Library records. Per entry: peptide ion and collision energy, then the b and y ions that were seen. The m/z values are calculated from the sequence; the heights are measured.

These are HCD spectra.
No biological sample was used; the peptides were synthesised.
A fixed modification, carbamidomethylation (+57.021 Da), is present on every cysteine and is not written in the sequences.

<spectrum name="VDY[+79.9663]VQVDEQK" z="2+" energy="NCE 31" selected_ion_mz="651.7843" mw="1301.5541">
<peak_list>
  <peak mz="147.11" intensity="110" annotation="y1"/>
  <peak mz="215.10" intensity="340" annotation="b2"/>
  <peak mz="275.17" intensity="150" annotation="y2"/>
  <peak mz="404.21" intensity="130" annotation="y3"/>
  <peak mz="458.13" intensity="999" annotation="b3"/>
  <peak mz="519.24" intensity="539" annotation="y4"/>
  <peak mz="557.20" intensity="190" annotation="b4"/>
  <peak mz="602.25" intensity="40" annotation="y9++"/>
  <peak mz="618.31" intensity="500" annotation="y5"/>
  <peak mz="685.26" intensity="200" annotation="b5"/>
  <peak mz="746.37" intensity="519" annotation="y6"/>
  <peak mz="784.33" intensity="50" annotation="b6"/>
  <peak mz="845.44" intensity="430" annotation="y7"/>
  <peak mz="1088.47" intensity="350" annotation="y8"/>
  <peak mz="1203.49" intensity="410" annotation="y9"/>
</peak_list>
</spectrum>

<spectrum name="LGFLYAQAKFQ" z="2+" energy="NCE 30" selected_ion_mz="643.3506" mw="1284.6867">
<peak_list>
  <peak mz="147.08" intensity="519" annotation="y1"/>
  <peak mz="171.11" intensity="100" annotation="b2"/>
  <peak mz="294.14" intensity="240" annotation="y2"/>
  <peak mz="311.17" intensity="30" annotation="y5++"/>
  <peak mz="318.18" intensity="999" annotation="b3"/>
  <peak mz="422.24" intensity="280" annotation="y3"/>
  <peak mz="428.22" intensity="30" annotation="y7++"/>
  <peak mz="431.27" intensity="90" annotation="b4"/>
  <peak mz="493.28" intensity="260" annotation="y4"/>
  <peak mz="586.81" intensity="140" annotation="y10++"/>
  <peak mz="594.33" intensity="50" annotation="b5"/>
  <peak mz="621.34" intensity="220" annotation="y5"/>
  <peak mz="665.37" intensity="30" annotation="b6"/>
  <peak mz="692.37" intensity="629" annotation="y6"/>
  <peak mz="855.44" intensity="659" annotation="y7"/>
  <peak mz="968.52" intensity="210" annotation="y8"/>
  <peak mz="1115.59" intensity="30" annotation="y9"/>
  <peak mz="1139.62" intensity="90" annotation="b10"/>
  <peak mz="1172.61" intensity="70" annotation="y10"/>
</peak_list>
</spectrum>

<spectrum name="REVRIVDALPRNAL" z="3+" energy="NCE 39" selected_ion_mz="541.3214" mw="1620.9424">
<peak_list>
  <peak mz="132.10" intensity="130" annotation="y1"/>
  <peak mz="203.14" intensity="90" annotation="y2"/>
  <peak mz="271.16" intensity="140" annotation="b4++"/>
  <peak mz="285.67" intensity="20" annotation="y5++"/>
  <peak mz="286.15" intensity="60" annotation="b2"/>
  <peak mz="327.71" intensity="20" annotation="b5++"/>
  <peak mz="377.24" intensity="30" annotation="b6++"/>
  <peak mz="385.22" intensity="40" annotation="b3"/>
  <peak mz="434.75" intensity="470" annotation="b7++"/>
  <peak mz="435.25" intensity="150" annotation="y8++"/>
  <peak mz="470.27" intensity="150" annotation="b8++"/>
  <peak mz="484.78" intensity="20" annotation="y9++"/>
  <peak mz="526.81" intensity="240" annotation="b9++"/>
  <peak mz="541.32" intensity="999" annotation="b4"/>
  <peak mz="570.34" intensity="310" annotation="y5"/>
  <peak mz="575.34" intensity="30" annotation="b10++"/>
  <peak mz="668.91" intensity="60" annotation="y12++"/>
  <peak mz="683.42" intensity="70" annotation="y6"/>
  <peak mz="754.46" intensity="280" annotation="y7"/>
  <peak mz="869.48" intensity="160" annotation="y8"/>
  <peak mz="968.55" intensity="60" annotation="y9"/>
  <peak mz="1081.64" intensity="20" annotation="y10"/>
</peak_list>
</spectrum>

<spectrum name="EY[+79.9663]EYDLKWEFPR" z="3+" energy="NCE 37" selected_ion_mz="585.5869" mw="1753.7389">
<peak_list>
  <peak mz="175.12" intensity="100" annotation="y1"/>
  <peak mz="272.17" intensity="140" annotation="y2"/>
  <peak mz="373.08" intensity="90" annotation="b2"/>
  <peak mz="419.24" intensity="290" annotation="y3"/>
  <peak mz="431.73" intensity="110" annotation="y6++"/>
  <peak mz="488.27" intensity="30" annotation="y7++"/>
  <peak mz="502.12" intensity="40" annotation="b3"/>
  <peak mz="545.79" intensity="20" annotation="y8++"/>
  <peak mz="548.28" intensity="420" annotation="y4"/>
  <peak mz="627.32" intensity="20" annotation="y9++"/>
  <peak mz="691.84" intensity="10" annotation="y10++"/>
  <peak mz="734.36" intensity="999" annotation="y5"/>
  <peak mz="862.46" intensity="140" annotation="y6"/>
  <peak mz="975.54" intensity="30" annotation="y7"/>
  <peak mz="1090.57" intensity="30" annotation="y8"/>
</peak_list>
</spectrum>

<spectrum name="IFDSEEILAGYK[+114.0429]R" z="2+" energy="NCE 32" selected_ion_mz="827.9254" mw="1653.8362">
<peak_list>
  <peak mz="175.12" intensity="110" annotation="y1"/>
  <peak mz="261.16" intensity="160" annotation="b2"/>
  <peak mz="376.19" intensity="130" annotation="b3"/>
  <peak mz="417.26" intensity="60" annotation="y2"/>
  <peak mz="463.22" intensity="60" annotation="b4"/>
  <peak mz="580.32" intensity="80" annotation="y3"/>
  <peak mz="592.26" intensity="50" annotation="b5"/>
  <peak mz="637.34" intensity="669" annotation="y4"/>
  <peak mz="708.38" intensity="839" annotation="y5"/>
  <peak mz="721.30" intensity="220" annotation="b6"/>
  <peak mz="771.38" intensity="30" annotation="y12++"/>
  <peak mz="821.46" intensity="999" annotation="y6"/>
  <peak mz="834.39" intensity="100" annotation="b7"/>
  <peak mz="934.55" intensity="490" annotation="y7"/>
  <peak mz="1063.59" intensity="440" annotation="y8"/>
  <peak mz="1192.63" intensity="210" annotation="y9"/>
  <peak mz="1279.66" intensity="240" annotation="y10"/>
  <peak mz="1394.69" intensity="390" annotation="y11"/>
  <peak mz="1541.76" intensity="50" annotation="y12"/>
</peak_list>
</spectrum>

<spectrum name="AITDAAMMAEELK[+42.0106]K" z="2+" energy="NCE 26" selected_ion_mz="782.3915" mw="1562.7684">
<peak_list>
  <peak mz="147.11" intensity="180" annotation="y1"/>
  <peak mz="185.13" intensity="340" annotation="b2"/>
  <peak mz="286.18" intensity="120" annotation="b3"/>
  <peak mz="317.22" intensity="210" annotation="y2"/>
  <peak mz="401.20" intensity="130" annotation="b4"/>
  <peak mz="430.30" intensity="140" annotation="y3"/>
  <peak mz="472.24" intensity="190" annotation="b5"/>
  <peak mz="511.26" intensity="10" annotation="y8++"/>
  <peak mz="543.28" intensity="240" annotation="b6"/>
  <peak mz="559.34" intensity="170" annotation="y4"/>
  <peak mz="582.29" intensity="10" annotation="y10++"/>
  <peak mz="674.32" intensity="150" annotation="b7"/>
  <peak mz="688.39" intensity="280" annotation="y5"/>
  <peak mz="690.33" intensity="90" annotation="y12++"/>
  <peak mz="759.42" intensity="649" annotation="y6"/>
  <peak mz="805.36" intensity="80" annotation="b8"/>
  <peak mz="876.40" intensity="50" annotation="b9"/>
  <peak mz="890.47" intensity="849" annotation="y7"/>
  <peak mz="1005.44" intensity="20" annotation="b10"/>
  <peak mz="1021.51" intensity="999" annotation="y8"/>
  <peak mz="1092.54" intensity="769" annotation="y9"/>
  <peak mz="1134.48" intensity="40" annotation="b11"/>
  <peak mz="1163.58" intensity="310" annotation="y10"/>
  <peak mz="1247.56" intensity="30" annotation="b12"/>
  <peak mz="1278.61" intensity="300" annotation="y11"/>
  <peak mz="1379.65" intensity="480" annotation="y12"/>
  <peak mz="1417.67" intensity="20" annotation="b13"/>
</peak_list>
</spectrum>

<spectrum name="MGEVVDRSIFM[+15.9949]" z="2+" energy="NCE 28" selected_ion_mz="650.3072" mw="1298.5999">
<peak_list>
  <peak mz="166.05" intensity="689" annotation="y1"/>
  <peak mz="189.07" intensity="320" annotation="b2"/>
  <peak mz="313.12" intensity="999" annotation="y2"/>
  <peak mz="318.11" intensity="949" annotation="b3"/>
  <peak mz="417.18" intensity="320" annotation="b4"/>
  <peak mz="426.21" intensity="30" annotation="y3"/>
  <peak mz="437.71" intensity="20" annotation="b8++"/>
  <peak mz="442.22" intensity="20" annotation="y7++"/>
  <peak mz="491.75" intensity="20" annotation="y8++"/>
  <peak mz="494.25" intensity="10" annotation="b9++"/>
  <peak mz="513.24" intensity="20" annotation="y4"/>
  <peak mz="516.25" intensity="50" annotation="b5"/>
  <peak mz="556.28" intensity="10" annotation="y9++"/>
  <peak mz="567.78" intensity="10" annotation="b10++"/>
  <peak mz="584.79" intensity="20" annotation="y10++"/>
  <peak mz="631.28" intensity="20" annotation="b6"/>
  <peak mz="669.34" intensity="100" annotation="y5"/>
  <peak mz="784.37" intensity="500" annotation="y6"/>
  <peak mz="787.38" intensity="50" annotation="b7"/>
  <peak mz="874.41" intensity="80" annotation="b8"/>
  <peak mz="883.43" intensity="899" annotation="y7"/>
  <peak mz="982.50" intensity="340" annotation="y8"/>
  <peak mz="987.49" intensity="500" annotation="b9"/>
  <peak mz="1111.55" intensity="70" annotation="y9"/>
  <peak mz="1134.56" intensity="280" annotation="b10"/>
  <peak mz="1168.57" intensity="210" annotation="y10"/>
</peak_list>
</spectrum>

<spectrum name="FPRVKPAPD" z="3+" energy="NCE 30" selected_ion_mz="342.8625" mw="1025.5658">
<peak_list>
  <peak mz="134.04" intensity="60" annotation="y1"/>
  <peak mz="231.10" intensity="999" annotation="y2"/>
  <peak mz="302.13" intensity="20" annotation="y3"/>
  <peak mz="314.70" intensity="20" annotation="b5++"/>
  <peak mz="363.23" intensity="180" annotation="b6++"/>
  <peak mz="391.73" intensity="20" annotation="y7++"/>
  <peak mz="398.75" intensity="200" annotation="b7++"/>
  <peak mz="399.19" intensity="30" annotation="y4"/>
  <peak mz="401.23" intensity="30" annotation="b3"/>
  <peak mz="440.26" intensity="759" annotation="y8++"/>
  <peak mz="500.30" intensity="30" annotation="b4"/>
  <peak mz="628.39" intensity="140" annotation="b5"/>
</peak_list>
</spectrum>

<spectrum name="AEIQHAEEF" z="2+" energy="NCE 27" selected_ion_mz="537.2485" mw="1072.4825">
<peak_list>
  <peak mz="166.09" intensity="999" annotation="y1"/>
  <peak mz="201.09" intensity="669" annotation="b2"/>
  <peak mz="295.13" intensity="100" annotation="y2"/>
  <peak mz="314.17" intensity="60" annotation="b3"/>
  <peak mz="437.21" intensity="100" annotation="y7++"/>
  <peak mz="442.23" intensity="40" annotation="b4"/>
  <peak mz="501.73" intensity="10" annotation="y8++"/>
  <peak mz="579.29" intensity="250" annotation="b5"/>
  <peak mz="632.27" intensity="150" annotation="y5"/>
  <peak mz="650.33" intensity="160" annotation="b6"/>
  <peak mz="760.33" intensity="90" annotation="y6"/>
  <peak mz="779.37" intensity="519" annotation="b7"/>
  <peak mz="873.41" intensity="370" annotation="y7"/>
  <peak mz="908.41" intensity="579" annotation="b8"/>
  <peak mz="1002.45" intensity="30" annotation="y8"/>
</peak_list>
</spectrum>

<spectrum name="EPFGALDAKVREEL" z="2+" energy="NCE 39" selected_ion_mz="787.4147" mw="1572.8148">
<peak_list>
  <peak mz="132.10" intensity="45" annotation="y1"/>
  <peak mz="227.10" intensity="101" annotation="b2"/>
  <peak mz="374.17" intensity="22" annotation="b3"/>
  <peak mz="422.75" intensity="79" annotation="y7++"/>
  <peak mz="431.19" intensity="34" annotation="b4"/>
  <peak mz="480.26" intensity="79" annotation="y8++"/>
  <peak mz="502.23" intensity="45" annotation="b5"/>
  <peak mz="536.80" intensity="56" annotation="y9++"/>
  <peak mz="546.29" intensity="247" annotation="y4"/>
  <peak mz="572.32" intensity="34" annotation="y10++"/>
  <peak mz="600.83" intensity="67" annotation="y11++"/>
  <peak mz="645.36" intensity="281" annotation="y5"/>
  <peak mz="657.35" intensity="22" annotation="b12++"/>
  <peak mz="674.37" intensity="56" annotation="y12++"/>
  <peak mz="721.87" intensity="34" annotation="b13++"/>
  <peak mz="722.89" intensity="45" annotation="y13++"/>
  <peak mz="773.45" intensity="247" annotation="y6"/>
  <peak mz="844.49" intensity="999" annotation="y7"/>
  <peak mz="959.52" intensity="797" annotation="y8"/>
  <peak mz="1072.60" intensity="460" annotation="y9"/>
  <peak mz="1143.64" intensity="191" annotation="y10"/>
  <peak mz="1200.66" intensity="460" annotation="y11"/>
  <peak mz="1347.73" intensity="270" annotation="y12"/>
</peak_list>
</spectrum>

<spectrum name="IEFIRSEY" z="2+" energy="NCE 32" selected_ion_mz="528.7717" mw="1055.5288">
<peak_list>
  <peak mz="182.08" intensity="999" annotation="y1"/>
  <peak mz="243.13" intensity="280" annotation="b2"/>
  <peak mz="311.12" intensity="50" annotation="y2"/>
  <peak mz="554.26" intensity="50" annotation="y4"/>
  <peak mz="659.39" intensity="20" annotation="b5"/>
  <peak mz="667.34" intensity="110" annotation="y5"/>
  <peak mz="746.42" intensity="679" annotation="b6"/>
  <peak mz="814.41" intensity="639" annotation="y6"/>
  <peak mz="875.46" intensity="989" annotation="b7"/>
  <peak mz="943.45" intensity="320" annotation="y7"/>
</peak_list>
</spectrum>